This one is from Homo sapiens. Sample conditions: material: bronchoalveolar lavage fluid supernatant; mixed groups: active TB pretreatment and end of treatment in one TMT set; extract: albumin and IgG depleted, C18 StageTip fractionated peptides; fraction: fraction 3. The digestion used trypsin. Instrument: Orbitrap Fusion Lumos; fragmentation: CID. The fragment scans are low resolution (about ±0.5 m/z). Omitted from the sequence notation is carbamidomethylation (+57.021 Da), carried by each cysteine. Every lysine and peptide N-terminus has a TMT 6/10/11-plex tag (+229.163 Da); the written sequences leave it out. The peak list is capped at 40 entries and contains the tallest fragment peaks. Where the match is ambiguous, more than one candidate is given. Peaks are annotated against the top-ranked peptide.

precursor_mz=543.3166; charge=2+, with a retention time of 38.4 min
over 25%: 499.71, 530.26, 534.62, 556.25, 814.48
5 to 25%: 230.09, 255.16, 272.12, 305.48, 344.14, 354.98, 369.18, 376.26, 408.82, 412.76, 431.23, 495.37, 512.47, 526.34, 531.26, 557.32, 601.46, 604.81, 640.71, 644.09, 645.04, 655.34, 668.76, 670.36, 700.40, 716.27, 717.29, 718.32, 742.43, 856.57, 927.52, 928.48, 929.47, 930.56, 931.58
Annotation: y2 +PR = 272.12, y6 = 655.34, y7 +S = 742.43, b1 +N = 344.14, b2 +S = 431.23, b4 +LG = 601.46, b5 +V = 700.40, b6 +N = 814.48, y2-17 = 255.16, y3-17 = 369.18, b3-18 = 526.34, precursor-18^2 = 534.62
Suggested sequence: NSLGVNPR
Est. probability: 99%
Alternative assignments: none in contention
Mods: only the fixed ones
Theoretical neutral mass: 1084.6192 Da
Explained intensity: 26%
From protein: Plastin-2 (LCP1, P13796)
Protein positions: 405-412
Precursor neutral mass: 1084.619 Da